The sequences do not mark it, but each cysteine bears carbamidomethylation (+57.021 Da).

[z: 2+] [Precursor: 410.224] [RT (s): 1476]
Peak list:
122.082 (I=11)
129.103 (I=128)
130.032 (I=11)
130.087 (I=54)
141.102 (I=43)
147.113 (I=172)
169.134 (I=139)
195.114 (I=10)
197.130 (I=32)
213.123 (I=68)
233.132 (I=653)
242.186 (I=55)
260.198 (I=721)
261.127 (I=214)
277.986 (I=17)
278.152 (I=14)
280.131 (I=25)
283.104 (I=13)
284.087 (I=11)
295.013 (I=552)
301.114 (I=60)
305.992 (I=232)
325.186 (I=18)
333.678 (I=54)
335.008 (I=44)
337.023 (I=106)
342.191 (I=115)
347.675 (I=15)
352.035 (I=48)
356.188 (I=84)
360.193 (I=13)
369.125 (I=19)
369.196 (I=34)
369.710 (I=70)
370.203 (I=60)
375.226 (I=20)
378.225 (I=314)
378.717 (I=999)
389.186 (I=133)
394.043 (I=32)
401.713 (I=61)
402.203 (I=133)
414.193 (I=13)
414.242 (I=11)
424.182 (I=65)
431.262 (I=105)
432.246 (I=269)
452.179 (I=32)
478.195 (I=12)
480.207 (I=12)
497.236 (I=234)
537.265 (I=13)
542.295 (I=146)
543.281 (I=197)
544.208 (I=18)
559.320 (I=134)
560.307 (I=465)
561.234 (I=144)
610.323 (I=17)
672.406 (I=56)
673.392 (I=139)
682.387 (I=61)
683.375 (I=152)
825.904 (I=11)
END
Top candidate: M[+15.9949]LQGNLK
Chance of being right: 0.99
PTMs: oxidation on M1 | Calculated mass: 818.4320 Da | Share of listed intensity explained: 38% | Backbone bonds with an ion: 5 of 6 | Species: Homo sapiens | Neutral mass: 818.433 Da
Peaks accounted for: 129.10: y1-H2O, 130.09: y1-NH3, 147.11: y1, 197.13: b2-CH4SO, 233.13: a2, 242.19: y2-H2O, 260.20: y2, 261.13: b2, 325.19: b3-CH4SO, 378.23: precursor-CH4SO²⁺, 389.19: b3, 401.71: precursor-NH3²⁺, 431.26: y4, 542.30: y5-NH3, 559.32: y5, 672.41: y6

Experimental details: The sample analysed here came from Homo sapiens. The digesting enzyme was trypsin. The fragmentation method was HCD.